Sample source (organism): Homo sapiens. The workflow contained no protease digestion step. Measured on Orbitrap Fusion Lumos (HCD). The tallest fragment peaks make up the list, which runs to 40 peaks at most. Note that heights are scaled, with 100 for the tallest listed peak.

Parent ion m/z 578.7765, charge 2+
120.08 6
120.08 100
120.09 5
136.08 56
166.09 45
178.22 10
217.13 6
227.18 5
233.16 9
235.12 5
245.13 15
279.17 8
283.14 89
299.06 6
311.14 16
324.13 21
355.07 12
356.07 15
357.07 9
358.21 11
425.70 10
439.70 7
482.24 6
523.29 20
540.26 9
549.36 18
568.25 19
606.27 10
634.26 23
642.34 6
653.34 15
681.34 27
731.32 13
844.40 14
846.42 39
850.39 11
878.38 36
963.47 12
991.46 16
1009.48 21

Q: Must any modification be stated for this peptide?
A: No modification to report.

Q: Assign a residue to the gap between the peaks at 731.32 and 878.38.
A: Taking the difference yields 147.06, in agreement with phenylalanine (F), residue mass 147.07.

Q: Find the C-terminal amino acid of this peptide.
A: Phenylalanine, symbol F.

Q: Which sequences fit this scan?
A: FYADHPFIF, secure

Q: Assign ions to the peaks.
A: immonium F (120.08) | a2 (283.14) | immonium Y (136.08) | y1 (166.09) | y7 (846.42) | b7 (878.38) | b5 (634.26) | int. ADH (324.13) | y8 (1009.48) | y4 (523.29) | b8 (991.46) | b2 (311.14) | int. PF (245.13) | b6 (731.32) | a8 (963.47) | a7 (850.39) | int. PFI (358.21) | a5 (606.27) | y2 (279.17) | b7++ (439.70) | int. PF-CO (217.13) | int. HP (235.12)

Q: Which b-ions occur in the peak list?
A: b2, b5, b6, b7 and b8.

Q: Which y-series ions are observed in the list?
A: y1, y2, y4, y7 and y8.